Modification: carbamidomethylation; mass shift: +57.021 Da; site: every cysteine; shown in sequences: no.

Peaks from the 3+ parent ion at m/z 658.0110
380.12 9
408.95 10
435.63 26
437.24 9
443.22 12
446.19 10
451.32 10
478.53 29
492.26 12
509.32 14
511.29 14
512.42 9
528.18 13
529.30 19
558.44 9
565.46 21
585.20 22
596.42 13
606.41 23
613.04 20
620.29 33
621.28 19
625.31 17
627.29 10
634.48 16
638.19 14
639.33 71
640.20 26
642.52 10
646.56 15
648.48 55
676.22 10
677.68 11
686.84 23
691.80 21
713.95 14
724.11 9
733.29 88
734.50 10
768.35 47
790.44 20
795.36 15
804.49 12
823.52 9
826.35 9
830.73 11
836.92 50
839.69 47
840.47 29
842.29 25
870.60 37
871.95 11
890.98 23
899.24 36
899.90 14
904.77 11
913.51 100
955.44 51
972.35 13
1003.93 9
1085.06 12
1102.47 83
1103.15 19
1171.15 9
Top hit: AGGNHYLELFHGPTIAFK
Assignment confidence: 99%
Monoisotopic mass: 1971.0003 Da | Share of listed intensity explained: 48% | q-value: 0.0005 | Protein: Threonine synthase (C8U37_11926, A0A2T5IDU3) | Protein positions: 94-111
Labelled peaks:
b17 2+ 913.51
y7 733.29
b10 1102.47
b12 2+ 648.48
b9 955.44
y14 2+ 836.92
b16 2+ 839.69
y13 2+ 768.35
y8 870.60
b11 2+ 620.29
b9 2+ or y4 478.53
b8 842.29
y12 2+ 686.84
y9 2+ 509.32
b15 2+ 804.49
y6 676.22
b5 437.24

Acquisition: The sample is from Trichococcus patagoniensis. Sample details: strain: DSM 18806T; material: cells; treatment: growth at 30 °C; extract: French press lysate, in-gel tryptic digest; fraction: gel slice b. The peptides come from proteins digested with trypsin. MS/MS on LTQ Orbitrap, fragmentation by CID. The fragment scans are low resolution (about ±0.5 m/z).